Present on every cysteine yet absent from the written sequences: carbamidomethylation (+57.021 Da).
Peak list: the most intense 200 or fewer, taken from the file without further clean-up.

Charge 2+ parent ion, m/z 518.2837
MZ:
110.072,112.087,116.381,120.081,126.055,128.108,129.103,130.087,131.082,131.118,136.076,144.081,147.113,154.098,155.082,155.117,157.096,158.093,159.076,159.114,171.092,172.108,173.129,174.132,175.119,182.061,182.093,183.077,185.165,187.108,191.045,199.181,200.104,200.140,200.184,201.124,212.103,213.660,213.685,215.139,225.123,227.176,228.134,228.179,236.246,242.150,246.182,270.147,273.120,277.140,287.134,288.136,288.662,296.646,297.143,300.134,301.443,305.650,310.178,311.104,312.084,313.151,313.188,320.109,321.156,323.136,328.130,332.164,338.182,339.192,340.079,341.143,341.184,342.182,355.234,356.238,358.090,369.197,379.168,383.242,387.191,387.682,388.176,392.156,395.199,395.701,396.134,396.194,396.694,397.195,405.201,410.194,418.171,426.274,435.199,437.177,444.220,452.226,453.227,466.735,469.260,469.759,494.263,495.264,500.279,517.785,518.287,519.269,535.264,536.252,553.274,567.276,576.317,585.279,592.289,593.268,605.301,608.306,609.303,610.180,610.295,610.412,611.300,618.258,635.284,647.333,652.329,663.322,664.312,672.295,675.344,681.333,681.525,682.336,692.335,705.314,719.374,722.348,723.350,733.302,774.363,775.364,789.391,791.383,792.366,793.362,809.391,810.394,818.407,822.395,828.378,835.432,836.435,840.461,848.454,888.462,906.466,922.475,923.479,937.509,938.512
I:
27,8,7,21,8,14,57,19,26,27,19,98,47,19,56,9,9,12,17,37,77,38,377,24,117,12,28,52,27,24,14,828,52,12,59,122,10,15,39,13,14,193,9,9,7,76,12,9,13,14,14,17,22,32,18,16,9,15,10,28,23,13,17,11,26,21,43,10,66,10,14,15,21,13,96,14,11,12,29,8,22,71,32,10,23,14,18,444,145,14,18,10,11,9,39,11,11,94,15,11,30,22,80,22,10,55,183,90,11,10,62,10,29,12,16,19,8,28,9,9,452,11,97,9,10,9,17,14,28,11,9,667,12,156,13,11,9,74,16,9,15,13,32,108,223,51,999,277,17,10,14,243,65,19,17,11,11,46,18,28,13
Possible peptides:
#1 LIQAGTNYR | 99%
Formula: C45H74N14O14 | Monoisotopic mass: 1034.5509 Da | Mass error: +1.9 ppm | Bond coverage: 8 of 8 | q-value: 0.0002 | From protein: Mannose-P-dolichol utilization defect 1 protein homolog (mpdu1b, Q6IQH2) | Organism: Danio rerio | Precursor neutral mass: 1034.553 Da | Order not fixed by the main ion series: none
Fragment ions: 175.119 -> y1+ | 338.182 -> y2+ | 452.226 -> y3+ | 553.274 -> y4+ | 277.140 -> y4++ | 610.295 -> y5+ | 305.650 -> y5++ | 681.333 -> y6+ | 809.391 -> y7+ | 405.201 -> y7++ | 922.475 -> y8+ | 227.176 -> b2+ | 355.234 -> b3+ | 426.274 -> b4+ | 158.093 -> y1-NH3+ | 321.156 -> y2-NH3+ | 435.199 -> y3-NH3+ | 535.264 -> y4-H2O+ | 536.252 -> y4-NH3+ | 592.289 -> y5-H2O+ | 593.268 -> y5-NH3+ | 296.646 -> y5-H2O++ | 663.322 -> y6-H2O+ | 664.312 -> y6-NH3+ | 332.164 -> y6-H2O++ | 791.383 -> y7-H2O+ | 792.366 -> y7-NH3+ | 396.194 -> y7-H2O++ | 199.181 -> a2+ | 518.287 -> precursor++ | 131.082 -> internal GT-CO | 159.076 -> internal GT | 172.108 -> internal QA-CO | 200.104 -> internal QA | 242.150 -> internal IQ | 273.120 -> internal GTN | 313.188 -> internal IQA | 112.087 -> R-NH3 immonium | 136.076 -> Y immonium | 200.184 -> a2+ 13C | 228.179 -> b2+ 13C | 356.238 -> b3+ 13C | 396.694 -> y7-H2O++ 13C | 397.195 -> y7-H2O++ 13C2 | 453.227 -> y3+ 13C | 611.300 -> y5+ 13C | 682.336 -> y6+ 13C | 793.362 -> y7-NH3+ 13C | 810.394 -> y7+ 13C | 923.479 -> y8+ 13C

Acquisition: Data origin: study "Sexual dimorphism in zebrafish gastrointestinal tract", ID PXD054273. Source species: Danio rerio. Sample details: material: gastrointestinal tract. Cleavage enzyme: trypsin. Spectra from Q Exactive HF, fragmentation method HCD.